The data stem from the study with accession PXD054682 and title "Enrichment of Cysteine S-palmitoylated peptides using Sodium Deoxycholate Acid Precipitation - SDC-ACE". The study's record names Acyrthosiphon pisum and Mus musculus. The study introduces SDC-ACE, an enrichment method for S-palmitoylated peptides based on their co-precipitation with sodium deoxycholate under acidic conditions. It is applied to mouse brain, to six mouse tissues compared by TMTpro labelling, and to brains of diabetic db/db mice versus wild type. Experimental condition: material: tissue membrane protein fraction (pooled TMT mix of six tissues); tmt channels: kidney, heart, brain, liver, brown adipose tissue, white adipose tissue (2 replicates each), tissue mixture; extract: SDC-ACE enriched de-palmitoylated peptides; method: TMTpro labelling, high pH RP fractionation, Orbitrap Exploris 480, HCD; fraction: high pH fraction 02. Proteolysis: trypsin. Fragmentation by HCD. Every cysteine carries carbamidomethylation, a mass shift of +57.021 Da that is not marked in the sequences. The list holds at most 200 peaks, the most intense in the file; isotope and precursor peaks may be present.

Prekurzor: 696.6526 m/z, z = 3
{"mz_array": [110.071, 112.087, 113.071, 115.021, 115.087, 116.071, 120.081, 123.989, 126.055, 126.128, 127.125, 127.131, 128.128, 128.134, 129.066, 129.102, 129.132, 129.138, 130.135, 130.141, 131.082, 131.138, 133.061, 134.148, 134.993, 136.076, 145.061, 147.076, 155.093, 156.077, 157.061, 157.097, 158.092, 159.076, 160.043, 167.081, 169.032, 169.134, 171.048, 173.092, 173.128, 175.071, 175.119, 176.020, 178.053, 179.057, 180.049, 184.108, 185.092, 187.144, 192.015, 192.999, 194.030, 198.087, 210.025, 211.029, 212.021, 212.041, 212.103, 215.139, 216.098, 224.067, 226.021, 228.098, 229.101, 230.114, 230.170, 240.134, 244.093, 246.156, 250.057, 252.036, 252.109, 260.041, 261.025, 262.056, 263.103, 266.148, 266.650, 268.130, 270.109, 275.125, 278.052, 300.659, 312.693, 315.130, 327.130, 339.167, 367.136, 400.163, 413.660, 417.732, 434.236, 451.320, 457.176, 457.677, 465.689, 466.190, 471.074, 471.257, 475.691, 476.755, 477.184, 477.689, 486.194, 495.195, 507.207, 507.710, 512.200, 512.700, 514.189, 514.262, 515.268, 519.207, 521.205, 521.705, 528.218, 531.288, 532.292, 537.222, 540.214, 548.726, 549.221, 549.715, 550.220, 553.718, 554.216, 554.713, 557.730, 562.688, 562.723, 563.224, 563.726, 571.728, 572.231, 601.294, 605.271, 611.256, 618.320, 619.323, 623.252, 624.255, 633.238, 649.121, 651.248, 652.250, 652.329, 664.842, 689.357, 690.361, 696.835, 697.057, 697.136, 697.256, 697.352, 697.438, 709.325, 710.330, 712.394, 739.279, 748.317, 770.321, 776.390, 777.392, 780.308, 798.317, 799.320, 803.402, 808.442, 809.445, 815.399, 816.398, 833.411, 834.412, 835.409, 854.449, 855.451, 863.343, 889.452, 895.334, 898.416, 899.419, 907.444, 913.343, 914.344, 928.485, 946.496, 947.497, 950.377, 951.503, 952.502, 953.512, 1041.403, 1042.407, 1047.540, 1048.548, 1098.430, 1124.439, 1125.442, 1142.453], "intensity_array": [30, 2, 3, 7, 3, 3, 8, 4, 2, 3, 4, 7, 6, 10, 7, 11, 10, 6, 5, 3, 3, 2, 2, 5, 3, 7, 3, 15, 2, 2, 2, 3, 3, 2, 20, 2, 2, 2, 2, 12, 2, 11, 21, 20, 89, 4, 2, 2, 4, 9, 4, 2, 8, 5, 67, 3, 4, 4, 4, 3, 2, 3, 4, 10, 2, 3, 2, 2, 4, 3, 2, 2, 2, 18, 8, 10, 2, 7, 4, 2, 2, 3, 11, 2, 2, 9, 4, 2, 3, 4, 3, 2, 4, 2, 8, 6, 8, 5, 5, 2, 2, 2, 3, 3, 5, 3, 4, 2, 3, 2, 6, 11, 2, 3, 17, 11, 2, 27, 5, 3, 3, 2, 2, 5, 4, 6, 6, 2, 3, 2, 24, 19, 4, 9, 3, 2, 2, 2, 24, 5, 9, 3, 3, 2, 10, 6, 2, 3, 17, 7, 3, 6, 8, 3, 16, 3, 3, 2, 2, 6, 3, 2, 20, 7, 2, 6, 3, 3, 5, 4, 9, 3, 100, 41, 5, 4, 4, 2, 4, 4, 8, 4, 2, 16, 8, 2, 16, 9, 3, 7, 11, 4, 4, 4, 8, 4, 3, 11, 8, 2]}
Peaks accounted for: immonium H (110.071) | immonium R-NH3 (112.087) | immonium F (120.081) | internal SA-CO (131.082) | internal GS (145.061) | a2 (147.076) | b2-H2O (157.061) | internal SP-CO (157.097) | y1-NH3 (158.092) | internal SA (159.076) | internal SP-H2O (167.081) | internal TA (173.092) | b2 (175.071) | y1 (175.119) | internal SP (185.092) | internal TI-CO (187.144) | internal GSA-H2O (198.087) | internal QT-H2O (212.103) | internal TI (215.139) | internal GSA (216.098) | internal QT (230.114) | b3-H2O (244.093) | y2 (246.156) | internal FN[Deamidated] (263.103) | y5++ (266.148) | y5++ isotope (266.650) | internal HH (275.125) | y6-H2O++ (300.659) | internal HFN[Deamidated] (400.163) | y4 (434.236) | b8++ (457.176) | b8++ isotope (457.677) | internal SDHH (477.184) | a5 (486.194) | b9-H2O++ (512.200) | b9-H2O++ isotope (512.700) | b5 (514.189) | y5-NH3 (514.262) | y5-NH3 isotope (515.268) | b9++ (521.205) | b9++ isotope (521.705) | internal HFN[Deamidated]Q (528.218) | y5 (531.288) | y5 isotope (532.292) | internal DHHF (537.222) | b10-H2O++ (562.723) | b10-H2O++ isotope (563.224) | b10-H2O++ 2nd isotope (563.726) | b10++ (571.728) | b10++ isotope (572.231) | y6-NH3 (601.294) | y6 (618.320) | y6 isotope (619.323) | a6 (623.252) | a6 isotope (624.255) | b6-H2O (633.238) | b6 (651.248) | b6 isotope (652.250) | y7 (689.357) | y7 isotope (690.361) | b15-H2O++ (770.321) | y8 (776.390) | y8 isotope (777.392) | b7-H2O (780.308) | b7 (798.317) | b7 isotope (799.320) | y9-H2O (815.399) | y9-H2O isotope (816.398) | y9 (833.411) | y9 isotope (834.412) | y9 2nd isotope (835.409) | b8-H2O (895.334) | b8 (913.343) | b8 isotope (914.344) | y10-H2O (928.485) | y10 (946.496) | y10 isotope (947.497) | b9 (1041.403) | b9 isotope (1042.407) | y11 (1047.540) | y11 isotope (1048.548) | b10-H2O (1124.439) | b10-H2O isotope (1125.442) | b10 (1142.453)
Interpretation: SSSDHHFN[Deamidated]QTIGSASPSTAR (99%)
Calculated monoisotopic mass: 2086.9304 Da
Mass error: +2.7 ppm
Share of listed intensity explained: 52%
Backbone bonds with an ion: 15 of 19
From protein: Desmoglein-1 (DSG1, Q02413)
Taxon: Homo sapiens
Observed mass: 2086.936 Da
Residues whose order the peaks leave open: S3-H5, S17-T18